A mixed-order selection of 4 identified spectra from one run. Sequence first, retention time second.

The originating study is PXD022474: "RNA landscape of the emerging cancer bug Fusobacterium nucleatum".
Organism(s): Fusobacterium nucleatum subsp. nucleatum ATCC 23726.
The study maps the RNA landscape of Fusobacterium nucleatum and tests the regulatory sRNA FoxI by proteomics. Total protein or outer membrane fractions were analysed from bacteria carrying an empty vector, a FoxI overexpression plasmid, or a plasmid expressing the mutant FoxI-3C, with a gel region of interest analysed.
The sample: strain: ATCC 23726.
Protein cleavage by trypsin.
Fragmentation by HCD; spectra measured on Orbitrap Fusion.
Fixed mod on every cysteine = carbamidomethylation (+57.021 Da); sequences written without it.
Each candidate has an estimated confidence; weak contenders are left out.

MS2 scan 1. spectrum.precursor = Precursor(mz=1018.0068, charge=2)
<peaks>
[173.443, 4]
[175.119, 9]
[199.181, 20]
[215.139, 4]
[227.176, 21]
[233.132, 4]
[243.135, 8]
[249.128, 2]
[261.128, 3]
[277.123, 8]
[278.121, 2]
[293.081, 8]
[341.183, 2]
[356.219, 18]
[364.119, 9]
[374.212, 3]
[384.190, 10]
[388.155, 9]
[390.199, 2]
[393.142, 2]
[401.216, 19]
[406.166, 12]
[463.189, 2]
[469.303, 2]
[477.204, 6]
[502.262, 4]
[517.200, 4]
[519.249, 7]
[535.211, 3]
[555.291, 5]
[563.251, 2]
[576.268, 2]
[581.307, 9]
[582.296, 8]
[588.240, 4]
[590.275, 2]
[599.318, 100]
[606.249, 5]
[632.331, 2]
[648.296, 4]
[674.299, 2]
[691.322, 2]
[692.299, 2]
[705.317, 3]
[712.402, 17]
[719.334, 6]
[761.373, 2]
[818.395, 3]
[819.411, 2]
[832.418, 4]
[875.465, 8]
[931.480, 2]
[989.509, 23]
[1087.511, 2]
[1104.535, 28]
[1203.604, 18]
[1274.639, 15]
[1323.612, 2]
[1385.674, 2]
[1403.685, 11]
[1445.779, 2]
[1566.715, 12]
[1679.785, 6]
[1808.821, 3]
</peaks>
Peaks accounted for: 175.119 [y1], 401.216 [y3], 502.262 [y4], 599.318 [y5], 712.402 [y6], 875.465 [y7], 989.509 [y8], 1104.535 [y9], 1203.604 [y10], 1274.639 [y11], 1403.685 [y12], 1566.715 [y13], 1679.785 [y14], 1808.821 [y15], 227.176 [b2], 356.219 [b3], 469.303 [b4], 632.331 [b5], 761.373 [b6], 832.418 [b7], 931.480 [b8], 1323.612 [b11], 384.190 [y3-NH3], 581.307 [y5-H2O], 582.296 [y5-NH3], 1087.511 [y9-NH3], 1385.674 [y12-H2O], 199.181 [a2], 215.139 [internal LE-CO], 243.135 [internal LE], 249.128 [internal LM[+31.9898]-CO], 277.123 [internal LM[+31.9898]], 293.081 [internal M[+31.9898]E], 364.119 [internal M[+31.9898]EA], 388.155 [internal ELM[+31.9898]-H2O], 393.142 [internal DNY], 406.166 [internal ELM[+31.9898]], 463.189 [internal M[+31.9898]EAV], 477.204 [internal LM[+31.9898]EA], 519.249 [internal LELM[+31.9898]], 535.211 [internal ELM[+31.9898]E]
Rank 1: ILELM[+31.9898]EAVDNYIPTPER
Probability correct: 90%
Eluted at 34.3 min

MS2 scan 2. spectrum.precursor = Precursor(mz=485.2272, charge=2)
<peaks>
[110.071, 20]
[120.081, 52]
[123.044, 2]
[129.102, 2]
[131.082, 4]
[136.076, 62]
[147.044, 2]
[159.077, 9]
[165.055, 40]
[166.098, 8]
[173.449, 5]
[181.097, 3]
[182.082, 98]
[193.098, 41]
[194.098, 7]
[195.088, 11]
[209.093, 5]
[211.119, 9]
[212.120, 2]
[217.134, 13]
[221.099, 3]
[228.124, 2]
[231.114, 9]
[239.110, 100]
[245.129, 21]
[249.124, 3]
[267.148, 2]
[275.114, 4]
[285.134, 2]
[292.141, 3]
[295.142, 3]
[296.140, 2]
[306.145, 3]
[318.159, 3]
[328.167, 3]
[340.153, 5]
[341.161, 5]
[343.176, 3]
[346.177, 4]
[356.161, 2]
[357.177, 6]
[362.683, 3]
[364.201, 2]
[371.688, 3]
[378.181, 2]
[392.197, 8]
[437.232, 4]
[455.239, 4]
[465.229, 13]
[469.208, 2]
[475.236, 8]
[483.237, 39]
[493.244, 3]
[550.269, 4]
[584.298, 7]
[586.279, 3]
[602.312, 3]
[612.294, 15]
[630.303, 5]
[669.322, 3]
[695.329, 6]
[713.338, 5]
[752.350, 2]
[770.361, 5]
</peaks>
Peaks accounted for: 182.082 [y1], 340.153 [y3], 239.110 [b2], 483.237 [b4], 630.303 [b5], 469.208 [y4-H2O], 318.159 [b3-H2O], 465.229 [b4-H2O], 612.294 [b5-H2O], 713.338 [b6-H2O], 357.177 [b6-H2O^2+], 770.361 [b7-H2O], 211.119 [a2], 455.239 [a4], 602.312 [a5], 131.082 [internal TG-CO], 159.077 [internal TG], 217.134 [internal PF-CO], 231.114 [internal FT-H2O], 245.129 [internal PF], 249.124 [internal FT], 267.148 [internal FF-CO], 295.142 [internal FF], 306.145 [internal FTG], 328.167 [internal TPF-H2O], 346.177 [internal TPF], 392.197 [internal PFF], 493.244 [internal TPFF], 550.269 [internal PFFTG], 110.071 [imm(H)], 120.081 [imm(F)], 136.076 [imm(Y)], 212.120 [a2 iso1]
Rank 1: HTPFFTGY
Probability correct: 85%
Eluted at 29.5 min

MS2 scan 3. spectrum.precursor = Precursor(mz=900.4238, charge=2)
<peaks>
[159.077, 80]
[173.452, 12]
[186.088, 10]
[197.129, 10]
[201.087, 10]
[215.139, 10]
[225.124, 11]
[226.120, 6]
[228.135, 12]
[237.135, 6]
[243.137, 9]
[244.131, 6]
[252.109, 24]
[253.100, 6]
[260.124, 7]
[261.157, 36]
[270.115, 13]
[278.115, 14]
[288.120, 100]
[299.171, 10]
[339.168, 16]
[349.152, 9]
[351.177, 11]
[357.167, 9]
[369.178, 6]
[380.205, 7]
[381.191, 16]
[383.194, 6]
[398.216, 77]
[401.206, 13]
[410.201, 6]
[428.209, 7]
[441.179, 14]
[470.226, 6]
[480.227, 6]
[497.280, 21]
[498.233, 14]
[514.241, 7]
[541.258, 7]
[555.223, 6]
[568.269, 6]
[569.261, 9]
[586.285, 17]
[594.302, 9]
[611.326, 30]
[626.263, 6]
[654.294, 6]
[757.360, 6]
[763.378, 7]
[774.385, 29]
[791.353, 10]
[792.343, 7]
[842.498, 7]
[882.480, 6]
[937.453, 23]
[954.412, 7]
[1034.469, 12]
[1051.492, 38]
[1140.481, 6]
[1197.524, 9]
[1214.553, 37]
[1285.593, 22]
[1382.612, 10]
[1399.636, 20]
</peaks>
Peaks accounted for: 261.157 [y2], 398.216 [y3], 497.280 [y4], 611.326 [y5], 774.385 [y6], 937.453 [y7], 1051.492 [y8], 1214.553 [y9], 1285.593 [y10], 1399.636 [y11], 159.077 [b2], 288.120 [b3], 401.206 [b4], 586.285 [b6], 244.131 [y2-NH3], 380.205 [y3-H2O], 381.191 [y3-NH3], 594.302 [y5-NH3], 757.360 [y6-NH3], 1034.469 [y8-NH3], 1197.524 [y9-NH3], 1382.612 [y11-NH3], 383.194 [b4-H2O], 568.269 [b6-H2O], 569.261 [b6-NH3], 260.124 [a3], 186.088 [internal NA], 201.087 [internal AE], 228.135 [internal LN], 237.135 [internal VH], 252.109 [internal HN], 278.115 [internal YN], 299.171 [internal LNA], 349.152 [internal NAY], 351.177 [internal NVH], 441.179 [internal YNY], 514.241 [internal YNVH], 555.223 [internal NYYN]
Rank 1: SAELNAYNYYNVHNK
Probability correct: 99%
Eluted at 24.2 min

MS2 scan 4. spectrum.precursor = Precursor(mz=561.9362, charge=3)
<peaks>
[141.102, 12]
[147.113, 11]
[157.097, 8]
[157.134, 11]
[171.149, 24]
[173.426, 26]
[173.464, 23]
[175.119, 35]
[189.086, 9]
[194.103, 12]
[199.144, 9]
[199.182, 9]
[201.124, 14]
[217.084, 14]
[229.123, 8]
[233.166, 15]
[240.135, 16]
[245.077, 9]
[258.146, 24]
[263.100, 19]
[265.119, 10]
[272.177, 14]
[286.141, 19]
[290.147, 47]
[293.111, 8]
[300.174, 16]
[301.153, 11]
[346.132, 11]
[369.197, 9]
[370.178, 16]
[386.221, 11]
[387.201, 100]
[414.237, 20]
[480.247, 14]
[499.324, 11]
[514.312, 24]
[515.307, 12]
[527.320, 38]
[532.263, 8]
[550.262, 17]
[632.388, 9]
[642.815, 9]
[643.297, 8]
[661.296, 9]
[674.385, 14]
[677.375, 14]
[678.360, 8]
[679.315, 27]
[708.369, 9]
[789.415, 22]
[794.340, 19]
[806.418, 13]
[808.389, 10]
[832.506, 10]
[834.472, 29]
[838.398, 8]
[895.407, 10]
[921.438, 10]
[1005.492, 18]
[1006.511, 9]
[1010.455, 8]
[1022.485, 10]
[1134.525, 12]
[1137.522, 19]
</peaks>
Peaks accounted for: 175.119 [y1], 290.147 [y2], 387.201 [y3], 194.103 [y3^2+], 550.262 [y4], 679.315 [y5], 794.340 [y6], 301.153 [b3], 414.237 [b4], 527.320 [b5], 674.385 [b6], 789.415 [b7], 1005.492 [b9], 1134.525 [b10], 370.178 [y3-NH3], 661.296 [y5-H2O], 499.324 [a5], 189.086 [internal DT-CO], 217.084 [internal DT], 245.077 [internal DE], 286.141 [internal GDI]
Rank 1: KGDIIFDTDEYPN[+0.9840]R
Probability correct: 98%
Eluted at 27.1 min